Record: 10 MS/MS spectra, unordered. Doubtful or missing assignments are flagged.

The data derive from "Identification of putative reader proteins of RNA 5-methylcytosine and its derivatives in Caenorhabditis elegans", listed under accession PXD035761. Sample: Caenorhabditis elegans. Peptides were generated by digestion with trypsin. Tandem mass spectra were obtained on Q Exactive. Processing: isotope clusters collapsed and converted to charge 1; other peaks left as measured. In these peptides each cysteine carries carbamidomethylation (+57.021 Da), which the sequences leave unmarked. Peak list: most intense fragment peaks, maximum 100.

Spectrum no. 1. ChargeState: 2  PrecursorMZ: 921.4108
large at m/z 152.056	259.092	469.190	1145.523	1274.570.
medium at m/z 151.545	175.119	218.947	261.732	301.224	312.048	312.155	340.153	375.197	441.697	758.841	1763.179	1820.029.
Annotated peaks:
m/z 469.190: b4
m/z 1145.523: y10
m/z 1274.570: y11
m/z 375.197: y3
m/z 340.153: b3
m/z 312.155: a3
m/z 175.119: y1
Candidate: [-17.0265]-QVEEVEDENNQAVAER 90%

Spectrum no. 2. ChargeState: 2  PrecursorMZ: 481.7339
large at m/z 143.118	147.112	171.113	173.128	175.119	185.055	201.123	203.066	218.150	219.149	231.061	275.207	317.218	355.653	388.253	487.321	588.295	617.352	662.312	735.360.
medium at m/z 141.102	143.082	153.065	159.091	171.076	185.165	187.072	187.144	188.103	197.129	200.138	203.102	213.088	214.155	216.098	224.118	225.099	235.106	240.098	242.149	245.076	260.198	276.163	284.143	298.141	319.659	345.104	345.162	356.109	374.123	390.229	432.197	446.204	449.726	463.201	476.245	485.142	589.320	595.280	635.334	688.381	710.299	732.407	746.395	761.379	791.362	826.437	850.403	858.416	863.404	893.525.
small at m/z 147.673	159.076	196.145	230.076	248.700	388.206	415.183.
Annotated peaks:
m/z 147.112: y1
m/z 487.321: y5
m/z 218.150: y2
m/z 388.253: y4
m/z 203.066: a2
m/z 201.123: y2-NH3
m/z 317.218: y3
m/z 231.061: b2
m/z 345.104: b3
m/z 732.407: y7
m/z 242.149: AVA internal
m/z 200.138: y2-H2O
m/z 345.162: NMV internal
Candidate: DDNMVAVAK 99%

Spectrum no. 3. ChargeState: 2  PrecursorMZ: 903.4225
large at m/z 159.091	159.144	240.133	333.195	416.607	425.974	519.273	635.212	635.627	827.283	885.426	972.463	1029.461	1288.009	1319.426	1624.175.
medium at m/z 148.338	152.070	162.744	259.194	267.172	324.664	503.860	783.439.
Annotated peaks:
m/z 159.091: immonium W
m/z 972.463: b8
m/z 240.133: b2-H2O
m/z 333.195: y2
m/z 519.273: y3
Candidate: KEEDIEDIWEWWK 90%

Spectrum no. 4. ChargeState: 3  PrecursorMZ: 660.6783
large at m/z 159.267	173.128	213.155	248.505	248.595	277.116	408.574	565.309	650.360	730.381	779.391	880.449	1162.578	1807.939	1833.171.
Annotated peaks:
m/z 1807.939: y15
m/z 779.391: y6
m/z 880.449: y7
m/z 650.360: y5
Candidate: ATPDRVFEALTETQFVR 90%

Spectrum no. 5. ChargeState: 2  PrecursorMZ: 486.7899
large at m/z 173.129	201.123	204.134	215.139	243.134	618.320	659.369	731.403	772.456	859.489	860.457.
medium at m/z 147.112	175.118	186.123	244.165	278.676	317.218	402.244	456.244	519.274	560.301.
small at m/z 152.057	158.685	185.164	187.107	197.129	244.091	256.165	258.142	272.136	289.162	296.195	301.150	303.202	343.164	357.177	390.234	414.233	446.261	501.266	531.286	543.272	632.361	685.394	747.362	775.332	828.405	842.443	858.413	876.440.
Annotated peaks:
m/z 659.369: y6
m/z 859.489: y8
m/z 173.129: a2
m/z 201.123: b2
m/z 772.456: y7
m/z 204.134: y2
m/z 560.301: y5
m/z 317.218: y3
m/z 147.112: y1
m/z 186.123: y2-H2O
m/z 456.244: IVNE internal
m/z 446.261: y4
m/z 414.233: SIVN internal
m/z 296.195: b3-H2O
m/z 543.272: y5-NH3
m/z 187.107: y2-NH3
m/z 343.164: VNE internal
m/z 357.177: NEL internal
Candidate: ISIVNELGK 99%

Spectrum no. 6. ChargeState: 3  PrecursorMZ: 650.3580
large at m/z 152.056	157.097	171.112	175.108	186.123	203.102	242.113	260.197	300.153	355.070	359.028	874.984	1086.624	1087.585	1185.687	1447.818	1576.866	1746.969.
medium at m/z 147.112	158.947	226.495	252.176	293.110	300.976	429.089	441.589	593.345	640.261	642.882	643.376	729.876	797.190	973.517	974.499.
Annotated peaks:
m/z 1746.969: y15
m/z 1576.866: y13
m/z 1447.818: y12
m/z 175.108: a2
m/z 1185.687: y10
m/z 203.102: b2
m/z 1086.624: y9
m/z 171.112: GI internal
m/z 242.113: b3-H2O
m/z 1087.585: b10-H2O
m/z 260.197: y2
m/z 593.345: y10++
m/z 642.882: y11++
m/z 147.112: y1
Candidate: TTGIEYVVLEERLGELK 99%

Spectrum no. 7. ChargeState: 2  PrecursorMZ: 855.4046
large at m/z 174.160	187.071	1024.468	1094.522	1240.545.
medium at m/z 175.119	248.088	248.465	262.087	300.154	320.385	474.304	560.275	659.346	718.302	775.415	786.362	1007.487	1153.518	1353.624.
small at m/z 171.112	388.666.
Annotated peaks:
m/z 1240.545: y11
m/z 1024.468: y9
m/z 187.071: GE internal
m/z 1153.518: y10
m/z 175.119: y1
m/z 1353.624: y12
m/z 300.154: LGE internal
m/z 474.304: y4
m/z 171.112: b2
Candidate: GLGELSECSSTDVISR 90%

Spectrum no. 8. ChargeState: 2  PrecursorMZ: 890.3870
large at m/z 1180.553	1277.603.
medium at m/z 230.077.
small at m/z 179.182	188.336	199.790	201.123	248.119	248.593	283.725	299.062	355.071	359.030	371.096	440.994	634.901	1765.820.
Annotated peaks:
m/z 1277.603: y11
m/z 1180.553: y10
m/z 230.077: b2
m/z 201.123: VT internal
Candidate: NDSDAPPEFEESVTSR 60%

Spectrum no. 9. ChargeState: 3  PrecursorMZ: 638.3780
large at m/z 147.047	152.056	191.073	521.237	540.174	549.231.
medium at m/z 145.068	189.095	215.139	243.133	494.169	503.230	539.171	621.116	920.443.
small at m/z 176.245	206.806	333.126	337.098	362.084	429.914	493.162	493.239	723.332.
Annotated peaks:
m/z 243.133: b2
m/z 215.139: a2
m/z 189.095: y3++
Candidate: EIRNVLKGLITSLVDSR 60%

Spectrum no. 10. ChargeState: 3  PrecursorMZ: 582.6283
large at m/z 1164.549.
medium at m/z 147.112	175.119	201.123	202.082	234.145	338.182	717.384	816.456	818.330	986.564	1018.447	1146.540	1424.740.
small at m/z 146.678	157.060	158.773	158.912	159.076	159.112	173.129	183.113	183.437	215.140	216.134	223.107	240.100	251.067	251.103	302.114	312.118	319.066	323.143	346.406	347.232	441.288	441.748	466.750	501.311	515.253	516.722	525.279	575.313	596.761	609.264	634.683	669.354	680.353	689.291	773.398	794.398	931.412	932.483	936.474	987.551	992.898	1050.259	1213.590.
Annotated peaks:
m/z 147.112: y1
m/z 717.384: y6
m/z 1424.740: y13
m/z 816.456: y7
m/z 986.564: y9
m/z 159.076: b2
m/z 501.311: y4
m/z 575.313: y10++
m/z 669.354: y12++
m/z 794.398: y14++
Candidate: GTYSSTYGLVTDRPTK 99%